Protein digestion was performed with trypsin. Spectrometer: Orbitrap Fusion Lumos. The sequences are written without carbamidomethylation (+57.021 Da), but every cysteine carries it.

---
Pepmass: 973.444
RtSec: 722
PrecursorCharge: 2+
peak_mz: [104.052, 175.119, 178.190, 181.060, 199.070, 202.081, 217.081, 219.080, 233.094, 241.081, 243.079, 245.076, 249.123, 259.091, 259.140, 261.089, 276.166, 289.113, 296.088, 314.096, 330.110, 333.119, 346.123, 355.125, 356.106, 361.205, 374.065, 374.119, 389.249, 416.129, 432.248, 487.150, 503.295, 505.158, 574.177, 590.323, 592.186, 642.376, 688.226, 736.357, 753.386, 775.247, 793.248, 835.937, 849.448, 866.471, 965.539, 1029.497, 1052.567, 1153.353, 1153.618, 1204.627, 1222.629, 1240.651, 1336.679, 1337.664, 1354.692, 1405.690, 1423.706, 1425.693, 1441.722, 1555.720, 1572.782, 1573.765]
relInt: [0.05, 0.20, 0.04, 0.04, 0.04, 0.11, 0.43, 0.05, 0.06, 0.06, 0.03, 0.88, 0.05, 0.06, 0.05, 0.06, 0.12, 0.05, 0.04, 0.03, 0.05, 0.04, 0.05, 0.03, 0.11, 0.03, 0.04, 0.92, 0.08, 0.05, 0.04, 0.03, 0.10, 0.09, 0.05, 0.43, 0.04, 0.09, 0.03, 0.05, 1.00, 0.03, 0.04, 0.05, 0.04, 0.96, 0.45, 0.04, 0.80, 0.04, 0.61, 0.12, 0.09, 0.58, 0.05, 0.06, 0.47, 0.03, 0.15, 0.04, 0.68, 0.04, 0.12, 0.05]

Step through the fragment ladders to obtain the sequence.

Since the precursor at m/z 973.444 has charge 2+, its neutral mass is 1944.873 Da.

Reading from the C-terminal end, the y series starts at water plus a proton (19.018):
y1 175.119: +156.101 = R
y2 276.166: +101.047 = T
y3 389.249: +113.083 = L/I
y4 503.295: +114.046 = N
y5 590.323: +87.028 = S
y6 753.386: +163.063 = Y
y7 866.471: +113.085 = L/I
y8 965.539: +99.068 = V
y9 1052.567: +87.028 = S
y10 1153.618: +101.051 = T
y11 1240.651: +87.033 = S
y12 1354.692: +114.041 = N
y13 1441.722: +87.030 = S
From the last y ion to the intact peptide (MH+): 504.16 = a stretch of undetermined residues

The b-ion series, read from the N-terminus, with a start of 1.007 (one proton):
b2 245.076: +244.069 = perhaps D + E, or M(+15.99) + P (order unknown)
b3 374.119: +129.043 = E
b4 505.158: +131.039 = M
b5 592.186: +87.028 = S

Sequence with mass gaps: [244.069 Da]EMSNSTSVLYSNLTR. Each L may be isoleucine.

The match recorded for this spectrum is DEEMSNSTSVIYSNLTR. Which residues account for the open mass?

244.069 Da is DE, whose residues add up to 244.070.
The whole peptide comes to 1944.873 Da, against 1944.873 measured.

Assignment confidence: secure
Ion assignments: 175.119 = y1 | 276.166 = y2 | 389.249 = y3 | 503.295 = y4 | 590.323 = y5 | 753.386 = y6 | 866.471 = y7 | 965.539 = y8 | 1052.567 = y9 | 1153.618 = y10 | 1240.651 = y11 | 1354.692 = y12 | 1441.722 = y13 | 245.076 = b2 | 374.119 = b3 | 505.158 = b4 | 592.186 = b5 | 259.140 = y2-NH3 | 736.357 = y6-NH3 | 849.448 = y7-NH3 | 1222.629 = y11-H2O | 1336.679 = y12-H2O | 1337.664 = y12-NH3 | 1423.706 = y13-H2O | 356.106 = b3-H2O | 487.150 = b4-H2O | 574.177 = b5-H2O | 688.226 = b6-H2O | 775.247 = b7-H2O | 217.081 = a2 | 346.123 = a3 | 202.081 = internal-SN | 219.080 = internal-MS | 233.094 = internal-EM-CO | 241.081 = internal-EE-H2O | 243.079 = internal-EM-H2O | 259.091 = internal-EE | 261.089 = internal-EM | 289.113 = internal-SNS | 104.052 = Imm-M